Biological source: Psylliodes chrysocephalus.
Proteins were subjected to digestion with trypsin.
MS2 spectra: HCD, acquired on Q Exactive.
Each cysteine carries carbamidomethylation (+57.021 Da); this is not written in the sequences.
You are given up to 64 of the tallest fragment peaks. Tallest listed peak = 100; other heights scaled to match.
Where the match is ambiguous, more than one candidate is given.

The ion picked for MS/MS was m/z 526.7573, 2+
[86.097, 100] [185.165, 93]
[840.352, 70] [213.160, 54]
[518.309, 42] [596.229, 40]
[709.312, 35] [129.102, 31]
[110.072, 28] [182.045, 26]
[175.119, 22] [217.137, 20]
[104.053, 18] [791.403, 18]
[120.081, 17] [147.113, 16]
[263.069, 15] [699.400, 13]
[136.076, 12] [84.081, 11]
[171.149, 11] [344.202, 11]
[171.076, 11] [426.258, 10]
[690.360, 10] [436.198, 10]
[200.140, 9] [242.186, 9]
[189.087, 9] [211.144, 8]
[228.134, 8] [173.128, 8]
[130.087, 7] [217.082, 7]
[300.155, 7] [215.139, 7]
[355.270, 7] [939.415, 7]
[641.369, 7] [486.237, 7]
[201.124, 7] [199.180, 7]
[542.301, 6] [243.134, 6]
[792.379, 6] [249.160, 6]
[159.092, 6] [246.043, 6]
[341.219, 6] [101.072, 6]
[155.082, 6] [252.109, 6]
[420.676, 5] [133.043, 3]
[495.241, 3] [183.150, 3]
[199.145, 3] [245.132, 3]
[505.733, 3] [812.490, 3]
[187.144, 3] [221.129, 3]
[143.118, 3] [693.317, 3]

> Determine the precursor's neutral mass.
1051.500 Da, calculated as (m/z − 1.00728) × 2.

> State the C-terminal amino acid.
R = arginine.

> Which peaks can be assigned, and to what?
y1 +R (175.119), y3 +TC (436.198), y4 +C (596.229), y5 +L (709.312), y6 +M (840.352), y6(2+) (420.676), y7 +V (939.415), b2 +LV (213.160), b3 +M (344.202), a2 (185.165), internal ML-28 (217.137), internal ML (245.132), immonium L/I (86.097), immonium M (104.053), immonium C(cam) (133.043)

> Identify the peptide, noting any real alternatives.
LVMLCTCR (0.99)

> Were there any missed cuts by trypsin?
No, none.

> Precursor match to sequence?
+2.2 ppm, based on a calculated m/z of 526.7561.

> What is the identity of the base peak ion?
The annotation at m/z 86.097 is immonium L/I, which stands for the immonium ion of leucine or isoleucine.

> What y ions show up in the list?
y1, y3, y4, y5, y6 and y7.